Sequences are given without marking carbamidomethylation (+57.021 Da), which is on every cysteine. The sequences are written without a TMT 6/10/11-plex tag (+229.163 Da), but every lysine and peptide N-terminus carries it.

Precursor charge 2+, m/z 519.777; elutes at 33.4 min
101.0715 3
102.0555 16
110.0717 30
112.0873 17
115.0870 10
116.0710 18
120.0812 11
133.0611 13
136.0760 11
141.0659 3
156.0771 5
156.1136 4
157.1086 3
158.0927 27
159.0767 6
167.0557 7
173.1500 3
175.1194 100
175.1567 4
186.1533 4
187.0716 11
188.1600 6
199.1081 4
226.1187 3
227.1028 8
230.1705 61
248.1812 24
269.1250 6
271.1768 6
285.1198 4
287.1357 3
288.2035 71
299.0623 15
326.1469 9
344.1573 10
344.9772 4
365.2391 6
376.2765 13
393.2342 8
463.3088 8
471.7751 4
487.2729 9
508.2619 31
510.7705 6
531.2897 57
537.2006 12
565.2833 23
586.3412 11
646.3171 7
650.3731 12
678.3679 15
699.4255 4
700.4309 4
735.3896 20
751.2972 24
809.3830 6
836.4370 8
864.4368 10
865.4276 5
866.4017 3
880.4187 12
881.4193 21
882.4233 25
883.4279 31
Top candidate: YDGLGER
How sure: confident, 99%
Alternatives: none found
Molecular formula: C42[13C]4H72N11[15N]O15
Calculated monoisotopic mass: 1037.5345 Da
Explained intensity: 48%
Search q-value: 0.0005
From protein: Ependymin (LOC100699761, I3KPN7)
Residues: 65-71
Measured neutral mass: 1037.539 Da
Cleavage: one end was not made by the enzyme
Stretches of unproven order: none
Peak identities:
- 102.0555: E immonium
- 112.0873: R-NH3 immonium
- 136.0760: Y immonium
- 157.1086: y1-H2O+
- 158.0927: y1-NH3+
- 175.1194: y1+
- 230.1705: tag ion
- 287.1357: y2-NH3+
- 344.1573: y3-NH3+
- 365.2391: a1+
- 393.2342: b1+
- 508.2619: b2+
- 510.7705: p-H2O++
- 531.2897: y5+
- 565.2833: b3+
- 646.3171: y6+
- 650.3731: a4+
- 678.3679: b4+
- 735.3896: b5+
- 836.4370: a6+
- 864.4368: b6+

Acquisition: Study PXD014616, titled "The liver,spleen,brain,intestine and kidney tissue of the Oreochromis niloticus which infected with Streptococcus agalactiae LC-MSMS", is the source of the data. Sample organism: Oreochromis niloticus niloticus. Sample details: fraction: 5. The proteins underwent trypsin digestion. Instrument used: Q Exactive. Fragmentation used: HCD.